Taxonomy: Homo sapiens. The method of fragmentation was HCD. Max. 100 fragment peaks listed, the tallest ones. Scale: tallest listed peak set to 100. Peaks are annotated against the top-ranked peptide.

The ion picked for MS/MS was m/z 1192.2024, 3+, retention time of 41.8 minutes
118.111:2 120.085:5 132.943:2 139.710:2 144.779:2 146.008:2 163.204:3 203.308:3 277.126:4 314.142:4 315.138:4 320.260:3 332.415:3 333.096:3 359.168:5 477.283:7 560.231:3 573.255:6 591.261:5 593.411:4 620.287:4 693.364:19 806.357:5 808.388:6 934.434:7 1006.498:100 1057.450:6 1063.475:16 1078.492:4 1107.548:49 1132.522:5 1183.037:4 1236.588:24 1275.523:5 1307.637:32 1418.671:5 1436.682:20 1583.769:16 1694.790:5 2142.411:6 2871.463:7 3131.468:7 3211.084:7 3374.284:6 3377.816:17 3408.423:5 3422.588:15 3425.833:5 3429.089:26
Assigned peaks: 1057.450 [y18 2+]
Peptide: (ac)-KYQEQHSVMC(cam)KIC(cam)EQFEAETPTDSETTQK
Est. probability: 0.40
Alternatives: KYQEQHSVMC(cam)KIC(cam)EQFEAETPTDSETTQK(ac) [0.15]; other [0.45]
The doubt is over which residue is modified.